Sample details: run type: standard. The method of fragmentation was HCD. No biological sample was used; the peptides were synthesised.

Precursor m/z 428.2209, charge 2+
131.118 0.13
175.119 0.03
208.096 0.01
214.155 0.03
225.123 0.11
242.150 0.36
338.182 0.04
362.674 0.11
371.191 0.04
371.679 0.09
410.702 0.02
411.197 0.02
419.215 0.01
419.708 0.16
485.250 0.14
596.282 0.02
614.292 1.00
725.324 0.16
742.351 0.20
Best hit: LQEFYR
Assignment confidence: confident, 99%
Theoretical neutral mass: 854.4287 Da
Precursor mass error: -1.6 ppm
Ions assigned:
175.119	y(1)
214.155	a(2)
225.123	b(2)-NH3
242.150	b(2)
338.182	y(2)
362.674	y(5)-H2O(2+)
371.191	b(3)
371.679	y(5)(2+)
419.215	p-H2O(2+)
419.708	p-NH3(2+)
485.250	y(3)
596.282	y(4)-H2O
614.292	y(4)
725.324	y(5)-NH3
742.351	y(5)